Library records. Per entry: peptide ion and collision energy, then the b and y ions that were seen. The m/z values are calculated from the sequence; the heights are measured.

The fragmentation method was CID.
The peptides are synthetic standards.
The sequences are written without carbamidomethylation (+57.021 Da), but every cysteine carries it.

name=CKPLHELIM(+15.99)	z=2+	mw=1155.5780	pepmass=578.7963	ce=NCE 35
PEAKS
166.053 (90) y1 | 279.137 (320) y2
289.133 (180) b2 | 329.665 (20) y5^2
383.189 (80) b6^2 | 386.186 (10) b3
392.221 (130) y3 | 434.733 (20) y7^2
439.731 (529) b7^2 | 496.273 (929) b8^2
498.781 (60) y8^2 | 499.270 (110) b4
521.264 (190) y4 | 636.329 (200) b5
658.323 (170) y5 | 765.371 (180) b6
771.407 (30) y6 | 868.460 (999) y7
878.455 (400) b7 | 991.539 (579) b8
$$$$

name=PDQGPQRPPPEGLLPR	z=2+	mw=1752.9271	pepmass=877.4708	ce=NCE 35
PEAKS
555.361 (110) y5 | 678.891 (20) y12^2
685.347 (10) b13^2 | 707.402 (20) y13^2
741.889 (20) b14^2 | 771.431 (999) y14^2
779.379 (60) b7 | 975.562 (160) y9
1131.663 (20) y10 | 1199.580 (90) b11
1482.770 (30) b14
$$$$

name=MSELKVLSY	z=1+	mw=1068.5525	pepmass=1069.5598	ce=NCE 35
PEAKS
348.122 (50) b3 | 461.206 (150) b4
589.301 (140) b5 | 609.361 (60) y5
688.370 (759) b6 | 722.445 (90) y6
801.454 (999) b7 | 851.487 (20) y7
888.486 (829) b8 | 938.519 (10) y8
$$$$

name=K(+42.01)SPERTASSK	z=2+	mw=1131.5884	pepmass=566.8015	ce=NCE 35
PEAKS
234.145 (180) y2 | 258.145 (130) b2
321.177 (110) y3 | 392.214 (60) y4
438.233 (549) y8^2 | 481.749 (180) y9^2
484.240 (50) b4 | 493.262 (170) y5
640.341 (140) b5 | 649.363 (170) y6
741.389 (30) b6 | 812.426 (170) b7
875.458 (999) y8 | 899.458 (260) b8
962.490 (40) y9 | 986.490 (220) b9
$$$$

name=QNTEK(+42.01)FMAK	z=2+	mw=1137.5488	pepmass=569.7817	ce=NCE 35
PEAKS
218.150 (230) y2 | 243.109 (160) b2
248.633 (10) y4^2 | 344.156 (30) b3
349.190 (490) y3 | 395.690 (70) b6^2
398.207 (40) y6^2 | 448.731 (759) y7^2
461.210 (20) b7^2 | 473.199 (140) b4
496.259 (999) y4 | 505.752 (160) y8^2
643.305 (50) b5 | 666.364 (809) y5
790.373 (40) b6 | 795.407 (260) y6
896.455 (619) y7 | 921.413 (50) b7
992.451 (110) b8 | 1010.498 (150) y8
$$$$

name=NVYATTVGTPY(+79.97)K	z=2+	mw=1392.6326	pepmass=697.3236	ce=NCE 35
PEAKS
214.119 (70) b2 | 372.670 (30) y6^2
377.182 (200) b3 | 390.142 (30) y2
423.194 (20) y7^2 | 448.219 (140) b4
473.718 (20) y8^2 | 487.195 (909) y3
509.236 (30) y9^2 | 549.267 (150) b5
588.243 (599) y4 | 590.768 (360) y10^2
640.302 (140) y11^2 | 645.264 (999) y5
650.314 (150) b6 | 744.333 (290) y6
749.383 (280) b7 | 806.404 (240) b8
845.380 (250) y7 | 907.452 (360) b9
946.428 (400) y8 | 1004.505 (20) b10
1017.465 (460) y9 | 1180.529 (829) y10
1247.534 (110) b11
$$$$

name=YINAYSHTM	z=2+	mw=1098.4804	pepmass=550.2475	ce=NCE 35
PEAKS
251.106 (20) y2 | 277.155 (270) b2
388.165 (40) y3 | 391.198 (120) b3
412.174 (30) y7^2 | 462.235 (140) b4
468.716 (20) y8^2 | 475.197 (200) y4
625.298 (70) b5 | 638.260 (280) y5
709.297 (170) y6 | 712.330 (20) b6
823.340 (999) y7 | 849.389 (30) b7
936.424 (20) y8 | 950.437 (30) b8
$$$$

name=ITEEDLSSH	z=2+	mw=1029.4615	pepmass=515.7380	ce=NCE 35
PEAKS
156.077 (20) y1 | 215.139 (280) b2
243.109 (40) y2 | 330.141 (190) y3
344.182 (20) b3 | 408.672 (50) y7^2
443.225 (110) y4 | 459.196 (130) y8^2
473.224 (70) b4 | 558.252 (180) y5
588.251 (220) b5 | 687.294 (280) y6
701.335 (60) b6 | 788.367 (10) b7
816.337 (999) y7 | 917.385 (230) y8
$$$$

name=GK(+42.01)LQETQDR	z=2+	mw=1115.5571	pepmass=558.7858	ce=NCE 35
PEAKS
175.119 (50) y1 | 228.134 (609) b2
290.146 (170) y2 | 324.651 (30) y5^2
341.218 (539) b3 | 418.204 (170) y3
445.222 (80) y7^2 | 469.277 (140) b4
471.730 (40) b8^2 | 519.252 (480) y4
530.275 (80) y8^2 | 598.320 (210) b5
648.295 (509) y5 | 699.367 (70) b6
776.353 (969) y6 | 827.426 (100) b7
889.437 (999) y7 | 942.453 (70) b8
$$$$

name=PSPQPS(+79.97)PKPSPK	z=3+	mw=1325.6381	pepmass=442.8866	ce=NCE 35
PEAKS
185.092 (90) b2 | 244.166 (10) y2
327.203 (40) y6^2 | 410.203 (999) b4
428.250 (80) y4 | 459.228 (140) y8^2
507.256 (20) b5 | 523.258 (170) y9^2
542.247 (20) b10^2 | 571.784 (559) y10^2
590.774 (10) b11^2 | 615.300 (80) y11^2
917.449 (30) y8
$$$$

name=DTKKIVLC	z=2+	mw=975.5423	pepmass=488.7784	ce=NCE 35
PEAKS
179.048 (310) y1 | 217.082 (20) b2
292.133 (150) y2 | 293.682 (20) b5^2
380.741 (90) y6^2 | 391.201 (40) y3
399.758 (20) b7^2 | 431.265 (999) y7^2
473.272 (20) b4 | 586.356 (60) b5
632.380 (110) y5 | 685.424 (150) b6
760.475 (70) y6 | 798.508 (350) b7
$$$$

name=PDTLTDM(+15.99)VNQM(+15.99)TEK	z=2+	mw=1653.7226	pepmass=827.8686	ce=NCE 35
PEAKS
276.155 (30) y2 | 314.135 (200) b3
377.203 (150) y3 | 427.219 (150) b4
506.726 (30) y8^2 | 524.238 (200) y4
528.266 (160) b5 | 614.763 (70) y10^2
643.293 (629) b6 | 652.297 (280) y5
671.305 (70) y11^2 | 721.829 (380) y12^2
766.340 (999) y6 | 779.342 (90) y13^2
790.329 (280) b7 | 865.408 (380) y7
889.397 (310) b8 | 1003.440 (130) b9
1012.444 (849) y8 | 1127.471 (719) y9
1131.499 (110) b10 | 1228.518 (809) y10
1278.534 (100) b11 | 1341.603 (190) y11
1379.582 (70) b12 | 1442.650 (80) y12
1508.624 (120) b13 | 1557.677 (10) y13
$$$$

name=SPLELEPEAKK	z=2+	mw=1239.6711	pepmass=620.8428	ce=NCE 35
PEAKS
185.092 (30) b2 | 275.208 (30) y2
286.674 (30) y5^2 | 298.176 (170) b3
346.245 (160) y3 | 407.737 (40) y7^2
427.219 (410) b4 | 472.258 (40) y8^2
475.287 (20) y4 | 528.800 (460) y9^2
540.303 (270) b5 | 572.340 (999) y5
577.327 (490) y10^2 | 669.345 (410) b6
701.383 (519) y6 | 814.467 (829) y7
895.441 (120) b8 | 943.509 (539) y8
966.478 (120) b9 | 1056.594 (240) y9
1094.573 (120) b10
$$$$